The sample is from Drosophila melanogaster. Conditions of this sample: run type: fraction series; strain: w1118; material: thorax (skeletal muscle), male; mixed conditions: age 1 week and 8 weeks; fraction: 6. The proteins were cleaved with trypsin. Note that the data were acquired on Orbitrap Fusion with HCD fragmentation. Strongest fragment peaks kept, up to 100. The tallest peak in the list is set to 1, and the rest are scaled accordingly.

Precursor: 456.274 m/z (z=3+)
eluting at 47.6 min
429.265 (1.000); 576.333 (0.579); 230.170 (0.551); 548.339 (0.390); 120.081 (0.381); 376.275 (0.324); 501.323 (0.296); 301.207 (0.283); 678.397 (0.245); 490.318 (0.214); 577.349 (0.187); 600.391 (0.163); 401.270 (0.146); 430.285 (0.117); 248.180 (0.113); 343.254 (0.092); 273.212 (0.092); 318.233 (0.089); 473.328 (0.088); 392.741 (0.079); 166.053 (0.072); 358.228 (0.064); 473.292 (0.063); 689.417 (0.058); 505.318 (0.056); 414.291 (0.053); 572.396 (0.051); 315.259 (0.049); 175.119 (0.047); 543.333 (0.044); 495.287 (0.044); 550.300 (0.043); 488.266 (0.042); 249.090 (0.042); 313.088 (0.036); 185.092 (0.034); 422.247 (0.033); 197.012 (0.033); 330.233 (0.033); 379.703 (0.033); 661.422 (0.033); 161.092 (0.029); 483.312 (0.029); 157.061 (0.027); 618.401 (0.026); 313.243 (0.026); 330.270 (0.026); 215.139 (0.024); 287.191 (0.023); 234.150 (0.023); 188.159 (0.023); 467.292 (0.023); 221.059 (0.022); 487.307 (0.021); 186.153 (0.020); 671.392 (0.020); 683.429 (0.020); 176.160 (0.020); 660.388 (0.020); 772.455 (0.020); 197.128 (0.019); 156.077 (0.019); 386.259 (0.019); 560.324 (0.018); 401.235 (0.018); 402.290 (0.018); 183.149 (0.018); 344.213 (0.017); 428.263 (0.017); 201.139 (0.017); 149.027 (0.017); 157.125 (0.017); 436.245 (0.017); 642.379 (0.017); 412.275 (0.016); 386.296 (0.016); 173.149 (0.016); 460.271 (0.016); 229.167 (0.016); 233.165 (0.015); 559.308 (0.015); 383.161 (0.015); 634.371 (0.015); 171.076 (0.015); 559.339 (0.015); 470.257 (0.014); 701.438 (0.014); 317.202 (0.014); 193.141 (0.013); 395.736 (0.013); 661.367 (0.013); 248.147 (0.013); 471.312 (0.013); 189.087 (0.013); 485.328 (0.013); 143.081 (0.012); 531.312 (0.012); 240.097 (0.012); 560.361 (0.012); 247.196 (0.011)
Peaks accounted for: 376.275 y1 +K[TMT6plex], 490.318 y2 +N, 577.349 y3 +S, 678.397 y4 +T, 301.207 b1 +[TMT6plex]-A, 429.265 b2 +Q, 576.333 b3 +F, 689.417 b4 +I, 473.292 y2-NH3, 559.339 y3-H2O, 560.324 y3-NH3, 660.388 y4-H2O, 661.367 y4-NH3, 559.308 b3-NH3, 772.455 b5-H2O, 273.212 a1, 401.270 a2, 548.339 a3, 661.422 a4, 161.092 int(TS-CO), 171.076 int(TS-H2O), 189.087 int(TS), 197.128 int(IT-H2O), 215.139 int(IT), 120.081 imm F, 230.170 whole tag
Best candidate: [TMT6plex]-AQFITSNK[TMT6plex]
Match confidence: confident
PTMs: a TMT 6/10/11-plex tag on the N-terminus and a TMT 6/10/11-plex tag on K8; Molecular formula: C56[13C]8H105N13[15N]2O17; Backbone bonds with an ion: 7 of 7; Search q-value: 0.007; Neutral mass: 1365.800 Da